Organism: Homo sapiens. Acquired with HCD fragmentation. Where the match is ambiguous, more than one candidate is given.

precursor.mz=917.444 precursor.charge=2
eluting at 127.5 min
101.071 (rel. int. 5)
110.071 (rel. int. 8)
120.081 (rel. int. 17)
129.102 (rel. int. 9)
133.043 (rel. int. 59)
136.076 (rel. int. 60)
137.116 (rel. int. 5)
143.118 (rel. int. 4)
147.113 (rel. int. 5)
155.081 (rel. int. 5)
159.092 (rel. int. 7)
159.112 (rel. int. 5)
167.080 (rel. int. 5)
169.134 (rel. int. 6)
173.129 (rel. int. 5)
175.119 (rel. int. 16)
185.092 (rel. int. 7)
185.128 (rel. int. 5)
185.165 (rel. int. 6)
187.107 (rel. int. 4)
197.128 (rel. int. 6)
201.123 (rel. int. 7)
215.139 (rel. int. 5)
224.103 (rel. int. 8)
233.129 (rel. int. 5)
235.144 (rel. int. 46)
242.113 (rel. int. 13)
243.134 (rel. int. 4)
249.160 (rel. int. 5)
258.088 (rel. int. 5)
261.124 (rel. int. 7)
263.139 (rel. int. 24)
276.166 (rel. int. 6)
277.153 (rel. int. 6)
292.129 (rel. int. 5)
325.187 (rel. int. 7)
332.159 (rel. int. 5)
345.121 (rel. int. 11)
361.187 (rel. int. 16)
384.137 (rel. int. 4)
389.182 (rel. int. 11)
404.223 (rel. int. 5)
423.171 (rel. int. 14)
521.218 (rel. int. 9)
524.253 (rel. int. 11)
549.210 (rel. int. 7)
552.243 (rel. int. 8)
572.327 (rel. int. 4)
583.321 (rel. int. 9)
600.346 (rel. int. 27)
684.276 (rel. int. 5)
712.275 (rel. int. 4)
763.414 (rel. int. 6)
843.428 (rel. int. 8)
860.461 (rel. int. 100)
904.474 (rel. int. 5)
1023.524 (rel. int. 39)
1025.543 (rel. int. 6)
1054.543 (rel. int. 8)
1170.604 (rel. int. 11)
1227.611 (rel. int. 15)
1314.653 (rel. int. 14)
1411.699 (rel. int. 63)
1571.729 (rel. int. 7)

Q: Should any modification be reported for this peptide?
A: Yes. The peptide carries the following: carbamidomethylation on C3.

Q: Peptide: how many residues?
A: It has 15 residues.

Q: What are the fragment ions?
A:
ion	m/z
y1 +R	175.119
y2 +T	276.166
y3 +Q	404.223
y5 +PV	600.346
y6 +Y	763.414
y7 +P	860.461
y8 +Y	1023.524
y9 +F	1170.604
y10 +G	1227.611
y11 +S	1314.653
y12 +P	1411.699
y13 +C[Carbamidomethyl]	1571.729
b2 +YV	263.139
b3 +C[Carbamidomethyl]	423.171
y5-NH3	583.321
y7-NH3	843.428
a2	235.144
int PS-H2O	167.080
int PV-CO	169.134
int PS	185.092
int PV	197.128
int PSG-H2O	224.103
int YP-CO	233.129
int PSG	242.113
int C[Carbamidomethyl]P	258.088
int YP	261.124
int SGF	292.129
int PVQ	325.187
int C[Carbamidomethyl]PS	345.121
int PSGF	389.182
int PSGFY	552.243
imm. Q	101.071
imm. F	120.081
imm. C(cam)	133.043
imm. Y	136.076

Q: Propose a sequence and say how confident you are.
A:
1. YVC[Carbamidomethyl]PSGFYPYPVQTR 99%

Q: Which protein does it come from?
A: Complement factor B (CFB, P00751), residues 60 to 74.

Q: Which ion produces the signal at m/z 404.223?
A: The peak at m/z 404.223 comes from y3, that is, the last 3 residues (QTR), charge 1+.

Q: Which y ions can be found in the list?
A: y1, y2, y3, y5, y6, y7, y8, y9, y10, y11, y12 and y13.

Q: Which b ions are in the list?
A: b2 and b3.